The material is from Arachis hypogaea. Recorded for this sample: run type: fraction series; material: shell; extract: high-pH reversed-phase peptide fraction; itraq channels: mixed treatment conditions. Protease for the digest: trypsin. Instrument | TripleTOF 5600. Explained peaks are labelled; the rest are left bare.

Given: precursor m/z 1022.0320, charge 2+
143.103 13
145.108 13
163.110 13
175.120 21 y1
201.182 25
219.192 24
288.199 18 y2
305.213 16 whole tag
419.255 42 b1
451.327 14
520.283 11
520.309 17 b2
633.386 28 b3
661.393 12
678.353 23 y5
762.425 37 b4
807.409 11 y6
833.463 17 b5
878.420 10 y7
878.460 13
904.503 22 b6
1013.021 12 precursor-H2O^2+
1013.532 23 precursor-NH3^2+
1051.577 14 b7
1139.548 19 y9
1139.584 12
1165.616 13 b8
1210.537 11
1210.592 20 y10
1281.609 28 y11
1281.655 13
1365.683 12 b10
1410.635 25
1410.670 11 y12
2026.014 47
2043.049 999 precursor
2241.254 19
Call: [+304.2054]-NTLEAAFNAEFNEIR (confidence 0.99)
Modified residues: an iTRAQ 8-plex tag on the N-terminus
Monoisotopic mass: 2042.0376 Da
Precursor mass error: +5.8 ppm
Share of listed intensity explained: 84%
Backbone bonds with an ion: 12 of 14
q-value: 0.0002
Precursor neutral mass: 2042.049 Da
Residues whose order the peaks leave open: F11-E13